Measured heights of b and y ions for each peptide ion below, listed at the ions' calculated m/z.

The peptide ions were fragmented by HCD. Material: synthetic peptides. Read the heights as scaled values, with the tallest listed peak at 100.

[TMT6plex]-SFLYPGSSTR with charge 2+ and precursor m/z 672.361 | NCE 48
175.119 60 y(1)
276.167 13 y(2)
317.202 87 b(1)
363.199 7 y(3)
384.188 2 y(7)++
450.231 4 y(4)
464.271 100 b(2)
507.252 5 y(5)
577.355 67 b(3)
604.305 22 y(6)
740.418 18 b(4)
767.368 7 y(7)
880.452 3 y(8)
894.492 1 b(6)
1027.521 2 y(9)
1169.604 2 b(9)

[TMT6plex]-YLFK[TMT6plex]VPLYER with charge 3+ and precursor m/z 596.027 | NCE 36
175.119 100 y(1)
304.162 5 y(2)
339.184 1 y(5)++
393.234 30 b(1)
467.225 6 y(3)
505.826 73 b(4)++
506.318 63 b(2)
555.360 95 b(5)++
567.348 7 y(7)++
580.309 5 y(4)
603.886 4 b(6)++
640.882 17 y(8)++
653.386 12 b(3)
660.428 55 b(7)++
677.362 55 y(5)
697.424 29 y(9)++
741.960 24 b(8)++
776.430 14 y(6)
806.481 39 b(9)++
1010.644 3 b(4)
1109.712 3 b(5)
1133.688 4 y(7)
1280.756 3 y(8)

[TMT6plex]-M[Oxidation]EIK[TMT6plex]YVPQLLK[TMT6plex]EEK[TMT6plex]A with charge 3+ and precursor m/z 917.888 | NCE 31
447.313 27 y(2)
488.799 7 b(4)++
506.248 9 b(2)
531.832 15 y(5)++
570.330 27 b(5)++
576.355 23 y(3)
588.374 45 y(6)++
619.865 100 b(6)++
644.916 10 y(7)++
705.398 25 y(4)
732.420 16 b(8)++
757.471 85 y(9)++
788.962 16 b(9)++
807.006 10 y(10)++
845.504 19 b(10)++
888.537 59 y(11)++
1024.133 10 b(11)++
1062.656 15 y(5)
1067.166 8 y(12)++
1088.655 12 b(12)++
1123.708 8 y(13)++
1153.176 11 b(13)++
1175.740 16 y(6)
1188.229 7 y(14)++
1238.722 20 b(6)
1288.824 12 y(7)
1513.935 41 y(9)

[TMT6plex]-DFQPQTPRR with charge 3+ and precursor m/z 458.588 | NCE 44
175.119 62 y(1)
214.640 4 y(3)++
265.164 1 y(4)++
329.193 5 y(5)++
345.197 100 b(1)
377.720 11 y(6)++
428.273 8 y(3)
441.749 1 y(7)++
492.266 57 b(2)
515.283 4 y(8)++
529.320 3 y(4)
620.324 29 b(3)
657.379 2 y(5)
717.377 2 b(4)
754.432 5 y(6)

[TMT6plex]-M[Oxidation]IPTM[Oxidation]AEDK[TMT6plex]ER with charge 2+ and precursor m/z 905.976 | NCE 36
175.119 38 y(1)
377.206 100 b(1)
490.290 50 b(2)
661.419 100 y(3)
776.446 25 y(4)
905.489 6 y(5)
976.526 19 y(6)
1321.662 31 y(9)

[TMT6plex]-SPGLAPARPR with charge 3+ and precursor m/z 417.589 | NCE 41
175.119 16 y(1)
272.172 18 y(2)
298.685 18 y(5)++
317.202 42 b(1)
334.204 6 y(6)++
390.746 2 y(7)++
414.255 2 b(2)
419.256 4 y(8)++
428.273 1 y(3)
467.783 19 y(9)++
471.276 100 b(3)
499.310 4 y(4)
584.361 32 b(4)
596.363 25 y(5)
655.398 7 b(5)
667.400 8 y(6)
780.484 2 y(7)
837.505 5 y(8)
934.558 2 y(9)

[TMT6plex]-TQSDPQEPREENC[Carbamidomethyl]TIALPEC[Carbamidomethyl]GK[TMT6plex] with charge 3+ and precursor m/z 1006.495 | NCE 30
331.218 4 b(1)
376.276 4 y(1)
410.215 7 y(5)++
433.297 5 y(2)
459.276 4 b(2)
466.757 1 y(6)++
546.308 2 b(3)
593.328 7 y(3)
634.825 2 b(9)++
661.335 87 b(4)
699.347 1 b(10)++
722.370 2 y(4)
763.868 5 b(11)++
819.423 49 y(5)
886.447 2 b(6)
900.905 1 b(13)++
932.507 8 y(6)
951.428 4 b(14)++
953.472 5 y(14)++
1001.998 42 y(15)++
1003.544 11 y(7)
1015.489 26 b(7)
1043.489 17 b(16)++
1066.519 1 y(16)++
1100.031 31 b(17)++
1116.628 2 y(8)
1179.075 100 y(18)++
1213.079 4 b(19)++
1217.676 1 y(9)
1280.104 2 y(20)++
1344.134 2 y(21)++

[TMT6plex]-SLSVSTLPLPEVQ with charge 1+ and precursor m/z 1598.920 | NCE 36
147.076 7 y(1)
246.145 21 y(2)
317.202 35 b(1)
375.187 1 y(3)
430.286 41 b(2)
472.240 39 y(4)
517.318 90 b(3)
585.324 3 y(5)
616.387 65 b(4)
682.377 3 y(6)
703.419 87 b(5)
804.466 100 b(6)
917.551 53 b(7)
1014.603 7 b(8)
1127.687 7 b(9)